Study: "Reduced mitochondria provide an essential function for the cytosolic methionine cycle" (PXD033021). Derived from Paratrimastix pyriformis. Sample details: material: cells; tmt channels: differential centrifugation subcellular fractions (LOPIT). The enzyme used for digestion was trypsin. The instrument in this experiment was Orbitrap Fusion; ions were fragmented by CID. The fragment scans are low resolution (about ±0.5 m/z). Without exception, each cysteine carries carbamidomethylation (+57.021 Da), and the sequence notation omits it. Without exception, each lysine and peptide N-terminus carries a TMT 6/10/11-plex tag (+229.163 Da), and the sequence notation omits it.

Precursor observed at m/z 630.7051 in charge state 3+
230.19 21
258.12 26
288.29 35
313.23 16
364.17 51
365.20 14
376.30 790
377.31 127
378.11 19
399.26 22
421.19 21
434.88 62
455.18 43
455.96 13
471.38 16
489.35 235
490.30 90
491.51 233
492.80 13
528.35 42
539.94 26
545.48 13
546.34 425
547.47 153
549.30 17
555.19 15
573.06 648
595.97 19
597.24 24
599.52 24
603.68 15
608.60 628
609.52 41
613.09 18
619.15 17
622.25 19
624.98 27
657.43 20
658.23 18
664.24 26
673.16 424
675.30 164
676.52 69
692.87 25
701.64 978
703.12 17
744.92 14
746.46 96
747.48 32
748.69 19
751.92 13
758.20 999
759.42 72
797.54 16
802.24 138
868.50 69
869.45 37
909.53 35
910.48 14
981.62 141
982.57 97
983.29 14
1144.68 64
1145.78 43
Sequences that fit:
#1 LPDLEALYAEGLK 0.99
Chemical formula: C82[13C]8H146N16[15N]2O25 | Monoisotopic mass: 1889.0916 Da | Mass error: +1.0 ppm | Explained intensity: 85% | Bonds covered: 7 of 12 | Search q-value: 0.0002 | Protein match: Leucine Rich Repeat family protein (PAPYR_9431, A0ABQ8UD39) | Protein positions: 378-390 | Species: Paratrimastix pyriformis | Order not fixed by the main ion series: L1-A6
Fragment matches:
ion	m/z
b12^2+	758.20
b11^2+	701.64
y1	376.30
b8^2+	573.06
b9^2+	608.60
y3	546.34
b10^2+	673.16
y2	489.35
b7^2+	491.51
y4	675.30
b7	981.62
y1 isotope	377.31
b7 isotope	982.57
y5	746.46
y2 isotope	490.30
b6	868.50
b8	1144.68
b6^2+	434.88
y6^2+	455.18
b8 isotope	1145.78
y3-H2O	528.35
b6 isotope	869.45
y6	909.53
y5 isotope	747.48
b9-H2O^2+	599.52
y6 isotope	910.48